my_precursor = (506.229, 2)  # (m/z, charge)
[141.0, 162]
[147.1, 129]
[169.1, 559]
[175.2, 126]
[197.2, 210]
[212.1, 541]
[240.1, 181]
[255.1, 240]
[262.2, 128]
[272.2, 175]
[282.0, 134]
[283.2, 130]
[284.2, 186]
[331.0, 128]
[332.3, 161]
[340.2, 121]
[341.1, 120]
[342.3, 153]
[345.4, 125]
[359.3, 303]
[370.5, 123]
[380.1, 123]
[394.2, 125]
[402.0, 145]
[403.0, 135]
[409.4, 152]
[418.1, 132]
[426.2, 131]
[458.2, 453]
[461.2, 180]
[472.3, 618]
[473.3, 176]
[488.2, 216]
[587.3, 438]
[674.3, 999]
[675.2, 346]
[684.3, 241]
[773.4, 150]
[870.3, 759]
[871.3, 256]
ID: AS(+79.97)VSDLSPR [confident, 99%]
Modifications: phosphorylation on S2 | Formula: C38H67N12O18P | Bonds covered: 7 of 8 | Precursor neutral mass: 1010.443 Da | Stretches of unproven order: A1-S2
Peak assignments: 141.0 is b2-H3PO4 | 175.2 is y1 | 240.1 is b3-H3PO4 | 255.1 is y2-NH3 | 272.2 is y2 | 359.3 is y3 | 472.3 is y4 | 473.3 is y4 isotope | 587.3 is y5 | 674.3 is y6 | 675.2 is y6 isotope | 773.4 is y7

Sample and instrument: Sample: Mus musculus. Sample details: material: endothelial cells; extract: phosphopeptide enrichment, Fe-NTA. The instrument was Orbitrap Fusion Lumos. Low-resolution MS/MS; allow 0.5 m/z on fragment masses.